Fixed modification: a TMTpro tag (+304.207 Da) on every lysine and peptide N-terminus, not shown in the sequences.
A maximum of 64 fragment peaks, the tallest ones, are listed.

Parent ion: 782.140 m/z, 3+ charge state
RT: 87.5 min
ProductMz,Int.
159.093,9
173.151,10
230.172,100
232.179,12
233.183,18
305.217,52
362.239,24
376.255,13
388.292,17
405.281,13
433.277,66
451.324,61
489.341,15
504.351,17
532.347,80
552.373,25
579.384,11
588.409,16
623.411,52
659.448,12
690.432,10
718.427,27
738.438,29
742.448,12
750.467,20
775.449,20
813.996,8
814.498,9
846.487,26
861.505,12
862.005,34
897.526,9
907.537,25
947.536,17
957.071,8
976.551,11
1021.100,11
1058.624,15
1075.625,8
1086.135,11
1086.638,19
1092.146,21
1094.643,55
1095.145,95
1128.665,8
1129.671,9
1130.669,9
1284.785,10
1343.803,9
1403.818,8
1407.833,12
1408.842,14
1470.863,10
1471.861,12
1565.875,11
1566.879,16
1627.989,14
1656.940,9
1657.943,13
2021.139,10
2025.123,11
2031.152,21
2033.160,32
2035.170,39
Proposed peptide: GAVWGATLNKDATK [confident]
Calculated monoisotopic mass: 2343.3732 Da
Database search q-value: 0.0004
Source protein: Serine-threonine kinase receptor-associated protein (Strap, Q9Z1Z2)
Position in protein: 60-73
Order taken from the database: N9-K10
Ion assignments: 532.347: b3 | 433.277: b2 | 451.324: y1 | 305.217: whole tag | 623.411: y3 | 738.438: y4 | 718.427: b4 | 846.487: b6 | 552.373: y2 | 362.239: b1 | 775.449: b5 | 947.536: b7 | 504.351: a3 | 405.281: a2 | 861.505: b11++ | 690.432: y7-H2O++ | 1284.785: y6 | 814.498: y10++ isotope | 159.093: imm W | 813.996: y10++
Further peaks fit a co-eluting peptide: ALVAYYQK, charge 2, m/z 782.48; its peaks: 489.341: b2 | 579.384: y2 | 588.409: b3 | 659.448: b4 | 742.448: y3 | 976.551: y5 | 1075.625: y6

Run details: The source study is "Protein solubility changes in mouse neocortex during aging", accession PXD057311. This sample is of Mus musculus origin. Sample conditions: run type: fraction series; material: neocortex; fraction: basic pH fraction 30. Digestion protease: trypsin. Tandem mass spectra were obtained on Orbitrap Exploris 480 by means of HCD fragmentation.